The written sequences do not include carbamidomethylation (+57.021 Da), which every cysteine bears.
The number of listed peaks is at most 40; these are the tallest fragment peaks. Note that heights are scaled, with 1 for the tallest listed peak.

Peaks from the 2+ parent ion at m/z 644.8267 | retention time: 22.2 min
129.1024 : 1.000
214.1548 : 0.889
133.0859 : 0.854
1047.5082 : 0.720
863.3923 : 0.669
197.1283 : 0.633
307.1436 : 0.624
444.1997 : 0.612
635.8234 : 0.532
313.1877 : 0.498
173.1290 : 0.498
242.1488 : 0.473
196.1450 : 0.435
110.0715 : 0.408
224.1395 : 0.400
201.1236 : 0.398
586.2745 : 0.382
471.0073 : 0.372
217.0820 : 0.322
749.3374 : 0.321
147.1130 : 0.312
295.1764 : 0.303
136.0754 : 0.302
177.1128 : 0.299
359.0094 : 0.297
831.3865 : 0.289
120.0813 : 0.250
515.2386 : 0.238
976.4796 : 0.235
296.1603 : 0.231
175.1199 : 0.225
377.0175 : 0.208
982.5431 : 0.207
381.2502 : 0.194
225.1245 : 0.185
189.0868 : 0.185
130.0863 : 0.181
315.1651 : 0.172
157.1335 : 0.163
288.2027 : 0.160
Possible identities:
1. QLAINYAAHCK: 99%
Precursor mass error: -0.4 ppm
Bond coverage: 9 of 10
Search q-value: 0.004
Source protein: Histone H4 (H312_00327, A0A059F5M5)
Residues: 72-82
Stretches of unproven order: Q1-L2
Annotated peaks:
129.1024 : 1.000 = y(1)-H2O
214.1548 : 0.889 = a(2)
133.0859 : 0.854 = ?
1047.5082 : 0.720 = y(9)
863.3923 : 0.669 = y(7)
197.1283 : 0.633 = ?
307.1436 : 0.624 = y(2)
444.1997 : 0.612 = y(3)
635.8234 : 0.532 = precursor-H2O 2+
313.1877 : 0.498 = b(3)
173.1290 : 0.498 = ?
242.1488 : 0.473 = b(2)
196.1450 : 0.435 = ?
110.0715 : 0.408 = Imm-H
224.1395 : 0.400 = b(2)-H2O
201.1236 : 0.398 = ?
586.2745 : 0.382 = y(5)
471.0073 : 0.372 = ?
217.0820 : 0.322 = ?
749.3374 : 0.321 = y(6)
147.1130 : 0.312 = y(1)
295.1764 : 0.303 = b(3)-H2O
136.0754 : 0.302 = Imm-Y
177.1128 : 0.299 = ?
359.0094 : 0.297 = ?
831.3865 : 0.289 = ?
120.0813 : 0.250 = ?
515.2386 : 0.238 = y(4)
976.4796 : 0.235 = y(8)
296.1603 : 0.231 = b(3)-NH3
175.1199 : 0.225 = ?
377.0175 : 0.208 = ?
982.5431 : 0.207 = ?
381.2502 : 0.194 = ?
225.1245 : 0.185 = b(2)-NH3
189.0868 : 0.185 = ?
130.0863 : 0.181 = y(1)-NH3
315.1651 : 0.172 = ?
157.1335 : 0.163 = ?
288.2027 : 0.160 = ?

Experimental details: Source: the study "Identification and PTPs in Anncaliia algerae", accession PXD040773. The sample analysed here came from Anncaliia algerae. Conditions of this sample: material: purified polar tubes from germinated spores; extract: 2.5% SDS extract. Digestion enzyme: trypsin. Fragmentation: HCD; instrument: Q Exactive HF.